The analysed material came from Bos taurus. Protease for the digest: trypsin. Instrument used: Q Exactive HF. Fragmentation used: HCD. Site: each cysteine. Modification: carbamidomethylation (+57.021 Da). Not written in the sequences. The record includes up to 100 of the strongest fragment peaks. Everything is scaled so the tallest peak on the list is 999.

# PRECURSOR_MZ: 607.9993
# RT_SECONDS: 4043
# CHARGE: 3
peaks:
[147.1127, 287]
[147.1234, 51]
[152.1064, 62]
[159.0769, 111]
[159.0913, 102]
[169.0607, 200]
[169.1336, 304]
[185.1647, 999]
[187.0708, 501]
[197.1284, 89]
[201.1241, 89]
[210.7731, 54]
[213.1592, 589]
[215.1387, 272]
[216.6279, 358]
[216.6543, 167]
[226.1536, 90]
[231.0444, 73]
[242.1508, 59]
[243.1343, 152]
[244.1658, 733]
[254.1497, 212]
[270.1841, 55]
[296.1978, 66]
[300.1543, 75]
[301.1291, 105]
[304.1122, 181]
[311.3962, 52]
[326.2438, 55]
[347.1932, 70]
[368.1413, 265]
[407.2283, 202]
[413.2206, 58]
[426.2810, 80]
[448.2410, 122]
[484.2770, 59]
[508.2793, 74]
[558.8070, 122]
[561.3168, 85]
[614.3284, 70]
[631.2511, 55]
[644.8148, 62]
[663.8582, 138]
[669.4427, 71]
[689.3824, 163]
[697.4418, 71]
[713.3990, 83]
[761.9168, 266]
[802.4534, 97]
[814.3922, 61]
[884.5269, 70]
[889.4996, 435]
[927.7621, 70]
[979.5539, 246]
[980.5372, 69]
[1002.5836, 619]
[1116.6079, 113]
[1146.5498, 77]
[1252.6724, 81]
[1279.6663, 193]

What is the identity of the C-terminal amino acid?
K, lysine.

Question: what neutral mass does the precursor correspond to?
Neutral mass = 3 × (m/z − 1.00728) = 1820.976 Da.

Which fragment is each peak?
- 147.1127: y1 +K
- 244.1658: y2 +P
- 407.2283: y3 +Y
- 663.8582: y10++
- 713.3990: y11++ +V
- 761.9168: y12++ +P
- 508.2793: y12+++
- 187.0708: b2 +EG
- 300.1543: b3 +I
- 226.1536: y2-H2O
- 169.0607: b2-H2O
- 159.0769: a2
- 159.0913: immonium W

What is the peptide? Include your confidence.
1. EGIPVMRPLWVHYPK [high]
Probable second peptide in the scan: VIISLQLTAEK (2+, m/z 607.87): b2 213.1592, b3 326.2438, y3 347.1932, y4 448.2410, y6 689.3824, y8 889.4996, y9 1002.5836